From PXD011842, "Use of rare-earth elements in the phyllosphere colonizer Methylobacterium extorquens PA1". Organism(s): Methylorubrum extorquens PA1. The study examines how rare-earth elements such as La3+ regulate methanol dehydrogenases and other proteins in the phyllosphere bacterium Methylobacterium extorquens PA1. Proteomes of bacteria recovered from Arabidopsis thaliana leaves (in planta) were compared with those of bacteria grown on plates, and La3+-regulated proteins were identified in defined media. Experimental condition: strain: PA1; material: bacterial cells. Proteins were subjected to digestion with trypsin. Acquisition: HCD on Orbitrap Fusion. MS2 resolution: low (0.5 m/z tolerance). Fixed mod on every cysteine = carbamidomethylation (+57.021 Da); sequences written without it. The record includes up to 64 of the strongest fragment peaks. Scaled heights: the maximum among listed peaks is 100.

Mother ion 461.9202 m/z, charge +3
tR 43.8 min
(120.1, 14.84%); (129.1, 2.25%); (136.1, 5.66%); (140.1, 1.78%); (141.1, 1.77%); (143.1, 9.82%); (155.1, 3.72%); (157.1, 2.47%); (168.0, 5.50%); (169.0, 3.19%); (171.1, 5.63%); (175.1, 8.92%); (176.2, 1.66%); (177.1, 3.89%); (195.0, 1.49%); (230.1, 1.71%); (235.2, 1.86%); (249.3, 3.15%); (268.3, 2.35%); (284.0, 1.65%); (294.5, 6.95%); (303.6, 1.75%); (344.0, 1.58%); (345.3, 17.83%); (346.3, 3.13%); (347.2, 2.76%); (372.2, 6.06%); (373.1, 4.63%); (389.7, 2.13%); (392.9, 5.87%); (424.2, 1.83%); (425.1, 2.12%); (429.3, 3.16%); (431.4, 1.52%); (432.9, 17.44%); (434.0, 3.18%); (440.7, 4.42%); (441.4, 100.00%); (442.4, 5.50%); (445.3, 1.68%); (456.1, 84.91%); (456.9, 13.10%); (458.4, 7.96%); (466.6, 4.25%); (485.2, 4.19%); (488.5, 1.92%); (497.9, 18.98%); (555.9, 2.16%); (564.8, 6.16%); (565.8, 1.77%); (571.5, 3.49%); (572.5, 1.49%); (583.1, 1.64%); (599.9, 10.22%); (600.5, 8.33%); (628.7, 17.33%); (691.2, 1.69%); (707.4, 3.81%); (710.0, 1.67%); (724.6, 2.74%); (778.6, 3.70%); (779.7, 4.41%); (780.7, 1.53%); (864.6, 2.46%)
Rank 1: QGGFIPGIRPGER - 99%
Modified residues: none | Theoretical neutral mass: 1382.7419 Da | Precursor mass error: -2.2 ppm | Backbone bonds with an ion: 8 of 12 | Protein match: Protein translocase subunit SecY (secY, A0A1S1P9L0) | Organism: Methylorubrum extorquens | Residues the ladder does not order: G7-R9, P10-E12
What each peak is: Imm-F = 120.1, y1-H2O = 157.1, b2-H2O = 168.0, y1 = 175.1, b4-H2O = 372.2, y7^2+ = 392.9, y8^2+ = 441.4, p-H2O^3+ = 456.1, y4 = 458.4, y9^2+ = 497.9, y10^2+ = 571.5, y11^2+ = 599.9, y12^2+ = 628.7